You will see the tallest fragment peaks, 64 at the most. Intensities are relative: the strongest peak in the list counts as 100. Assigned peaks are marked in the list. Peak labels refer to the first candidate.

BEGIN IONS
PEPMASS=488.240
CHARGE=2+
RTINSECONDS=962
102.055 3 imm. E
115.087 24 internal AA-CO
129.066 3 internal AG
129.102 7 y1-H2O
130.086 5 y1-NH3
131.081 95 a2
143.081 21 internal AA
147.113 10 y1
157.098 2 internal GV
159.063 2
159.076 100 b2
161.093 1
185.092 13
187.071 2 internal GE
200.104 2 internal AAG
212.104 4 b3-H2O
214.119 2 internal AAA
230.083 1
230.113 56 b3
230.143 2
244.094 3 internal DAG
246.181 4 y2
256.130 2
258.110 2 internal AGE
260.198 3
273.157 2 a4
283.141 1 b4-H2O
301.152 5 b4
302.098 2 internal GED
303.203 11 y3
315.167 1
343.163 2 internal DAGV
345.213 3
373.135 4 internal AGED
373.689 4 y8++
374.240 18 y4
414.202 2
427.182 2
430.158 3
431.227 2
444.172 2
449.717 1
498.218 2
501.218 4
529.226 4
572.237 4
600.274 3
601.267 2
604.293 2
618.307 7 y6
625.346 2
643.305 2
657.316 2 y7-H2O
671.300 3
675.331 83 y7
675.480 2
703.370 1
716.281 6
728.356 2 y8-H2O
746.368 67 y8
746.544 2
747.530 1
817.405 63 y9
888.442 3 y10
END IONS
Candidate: SAAAGEDAGVK
Confidence: very strong
Molecular formula: C39H66N12O17
Theoretical neutral mass: 974.4669 Da
Cleavages seen: 9 of 10
From protein: Uncharacterized protein (RvY_09297-1, A0A1D1VDG0)
Position in protein: 10-20
Protein's organism: Ramazzottius varieornatus
Residues whose order the peaks leave open: E6-D7

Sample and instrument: The study's record names Ramazzottius varieornatus and Hypsibius exemplaris. Digest: trypsin. MS/MS on Orbitrap Exploris 480, fragmentation by HCD.